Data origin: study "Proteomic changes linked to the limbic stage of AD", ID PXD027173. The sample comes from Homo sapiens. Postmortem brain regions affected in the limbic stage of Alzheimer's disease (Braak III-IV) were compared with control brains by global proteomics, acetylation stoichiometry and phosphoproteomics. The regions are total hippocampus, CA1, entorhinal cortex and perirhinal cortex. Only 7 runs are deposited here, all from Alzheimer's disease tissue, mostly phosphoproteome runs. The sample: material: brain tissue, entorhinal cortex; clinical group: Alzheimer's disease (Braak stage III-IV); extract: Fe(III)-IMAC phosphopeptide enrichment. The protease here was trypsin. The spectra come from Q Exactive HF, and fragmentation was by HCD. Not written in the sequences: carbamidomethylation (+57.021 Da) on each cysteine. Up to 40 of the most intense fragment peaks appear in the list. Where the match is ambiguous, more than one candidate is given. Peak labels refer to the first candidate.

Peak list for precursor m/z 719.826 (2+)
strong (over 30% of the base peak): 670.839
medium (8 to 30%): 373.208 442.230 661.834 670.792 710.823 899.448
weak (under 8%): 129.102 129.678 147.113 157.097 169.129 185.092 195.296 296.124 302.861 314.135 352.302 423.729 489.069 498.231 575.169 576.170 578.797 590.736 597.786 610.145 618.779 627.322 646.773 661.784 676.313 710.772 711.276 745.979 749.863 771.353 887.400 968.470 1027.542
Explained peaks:
y1-18: 129.10
y1: 147.11
a2: 157.10
b2: 185.09
b3-18: 296.12
b3: 314.14
y3: 373.21
b4: 442.23
y10-98(2+): 578.80
b11-98(2+): 597.79
y10-18(2+): 618.78
y11-98(2+): 627.32
b11(2+): 646.77
p-98(2+): 670.84
y11(2+): 676.31
p-18(2+): 710.82
b7: 771.35
b8: 899.45
b9-98: 968.47
y9-98: 1027.54
Top candidate: SPEKEEAKS(ph)PEK
Certainty: 99%
Calculated mass: 1437.6389 Da
Share of listed intensity explained: 72%
Bonds covered: 8 of 11
Protein match: Neurofilament heavy polypeptide (NEFH, P12036)
Organism: Homo sapiens